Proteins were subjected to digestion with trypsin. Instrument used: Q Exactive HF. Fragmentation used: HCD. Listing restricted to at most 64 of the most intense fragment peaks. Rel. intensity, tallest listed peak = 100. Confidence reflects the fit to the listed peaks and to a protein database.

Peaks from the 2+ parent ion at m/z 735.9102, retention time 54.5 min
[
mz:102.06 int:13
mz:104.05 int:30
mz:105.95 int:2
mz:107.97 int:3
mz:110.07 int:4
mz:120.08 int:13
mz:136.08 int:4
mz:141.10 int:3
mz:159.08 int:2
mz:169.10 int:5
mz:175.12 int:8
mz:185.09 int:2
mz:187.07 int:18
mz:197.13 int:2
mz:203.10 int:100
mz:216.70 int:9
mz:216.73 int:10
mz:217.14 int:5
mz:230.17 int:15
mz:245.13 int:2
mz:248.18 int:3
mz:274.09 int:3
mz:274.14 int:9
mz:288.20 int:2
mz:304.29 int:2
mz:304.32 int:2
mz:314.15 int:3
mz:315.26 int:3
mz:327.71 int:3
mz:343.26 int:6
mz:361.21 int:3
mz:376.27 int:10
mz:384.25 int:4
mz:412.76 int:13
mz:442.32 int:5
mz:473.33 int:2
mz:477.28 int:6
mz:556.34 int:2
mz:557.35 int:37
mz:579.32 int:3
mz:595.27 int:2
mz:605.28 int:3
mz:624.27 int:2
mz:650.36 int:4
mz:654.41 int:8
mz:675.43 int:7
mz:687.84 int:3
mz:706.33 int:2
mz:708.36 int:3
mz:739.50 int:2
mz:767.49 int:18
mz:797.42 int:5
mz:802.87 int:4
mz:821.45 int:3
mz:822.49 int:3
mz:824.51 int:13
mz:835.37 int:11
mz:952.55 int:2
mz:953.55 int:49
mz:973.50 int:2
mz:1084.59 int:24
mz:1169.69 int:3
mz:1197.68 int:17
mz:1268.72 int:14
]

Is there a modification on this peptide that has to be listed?
Affirmative: a TMT 6/10/11-plex tag on the N-terminus.

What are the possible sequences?
[TMT6plex]-LVDPLGEMLAPS [very high]

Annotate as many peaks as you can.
[(102.06, "E immonium"), (104.05, "M immonium"), (141.10, "internal AP-CO"), (159.08, "internal GE-CO"), (169.10, "internal AP"), (185.09, "y2-H2O"), (187.07, "internal GE"), (203.10, "y2"), (217.14, "internal ML-CO"), (230.17, "whole tag"), (245.13, "internal ML"), (274.14, "y3"), (315.26, "a1"), (343.26, "b1"), (442.32, "b2"), (557.35, "b3"), (654.41, "b4"), (739.50, "a5"), (767.49, "b5"), (824.51, "b6"), (953.55, "b7"), (1084.59, "b8"), (1169.69, "a9"), (1197.68, "b9"), (1268.72, "b10")]

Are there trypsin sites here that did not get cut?
No missed sites.

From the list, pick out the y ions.
y2 and y3.